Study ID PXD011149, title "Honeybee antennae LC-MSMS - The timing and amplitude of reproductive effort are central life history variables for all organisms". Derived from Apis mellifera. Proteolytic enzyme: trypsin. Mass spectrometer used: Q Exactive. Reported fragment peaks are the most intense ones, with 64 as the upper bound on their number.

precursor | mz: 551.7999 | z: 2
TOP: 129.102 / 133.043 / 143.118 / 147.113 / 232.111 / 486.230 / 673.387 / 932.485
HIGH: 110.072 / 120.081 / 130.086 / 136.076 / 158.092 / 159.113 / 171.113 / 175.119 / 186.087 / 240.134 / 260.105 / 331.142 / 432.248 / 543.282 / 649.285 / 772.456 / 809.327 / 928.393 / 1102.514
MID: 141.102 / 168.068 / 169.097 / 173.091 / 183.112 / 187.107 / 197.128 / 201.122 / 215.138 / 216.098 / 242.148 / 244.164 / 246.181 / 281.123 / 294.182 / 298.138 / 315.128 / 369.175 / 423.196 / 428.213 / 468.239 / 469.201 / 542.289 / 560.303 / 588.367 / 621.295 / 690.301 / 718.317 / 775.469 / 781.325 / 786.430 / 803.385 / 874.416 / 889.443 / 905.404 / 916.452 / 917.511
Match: AVC[Carbamidomethyl]VLQGEVK
Assignment confidence: 99%
Modified residues: carbamidomethylation on C3 | Theoretical neutral mass: 1101.5852 Da | Mass error: +0.0 ppm | Species: Apis mellifera | Neutral mass: 1101.585 Da
Fragment ions: 129.102 is y1-H2O; 130.086 is y1-NH3; 133.043 is immonium C(cam); 143.118 is a2; 147.113 is y1; 171.113 is b2; 246.181 is y2; 315.128 is int QGE; 331.142 is b3; 428.213 is int LQGE; 432.248 is y4; 542.289 is y5-H2O; 543.282 is p-NH3(2+); 560.303 is y5; 673.387 is y6; 772.456 is y7; 932.485 is y8